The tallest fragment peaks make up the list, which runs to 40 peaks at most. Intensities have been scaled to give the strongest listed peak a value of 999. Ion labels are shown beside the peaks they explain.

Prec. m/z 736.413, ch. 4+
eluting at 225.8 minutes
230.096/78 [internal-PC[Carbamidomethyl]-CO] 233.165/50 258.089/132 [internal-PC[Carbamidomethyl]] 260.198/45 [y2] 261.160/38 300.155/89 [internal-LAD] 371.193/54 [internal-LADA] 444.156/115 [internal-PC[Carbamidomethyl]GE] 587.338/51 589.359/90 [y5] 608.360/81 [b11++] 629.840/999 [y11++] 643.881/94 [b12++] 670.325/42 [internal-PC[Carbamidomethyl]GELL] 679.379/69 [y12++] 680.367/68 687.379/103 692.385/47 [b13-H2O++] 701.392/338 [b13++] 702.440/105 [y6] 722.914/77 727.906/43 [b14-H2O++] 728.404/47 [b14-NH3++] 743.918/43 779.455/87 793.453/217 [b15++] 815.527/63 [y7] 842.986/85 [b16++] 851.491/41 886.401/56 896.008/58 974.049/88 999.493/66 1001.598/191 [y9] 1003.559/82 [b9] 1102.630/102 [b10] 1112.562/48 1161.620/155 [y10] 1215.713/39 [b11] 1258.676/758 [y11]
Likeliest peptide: KLQGSKFDVVLADALVPC[Carbamidomethyl]GELLSELLK, high
PTMs: carbamidomethylation on C18; Chemical formula: C133H224N32O40S; Backbone bonds with an ion: 13 of 26; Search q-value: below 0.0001; Protein: UDP-glucuronosyltransferase (Ugt2b1, Q8R084); Protein positions: 140-166; Protein's organism: Mus musculus; Observed mass: 2941.623 Da

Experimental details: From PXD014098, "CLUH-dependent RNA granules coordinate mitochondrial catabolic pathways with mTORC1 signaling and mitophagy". Organism: Mus musculus. Sample details: material: primary hepatocytes; genotype: liver-specific Cluh knockout. enzyme=trypsin. Fragmentation by HCD; spectra measured on Q Exactive.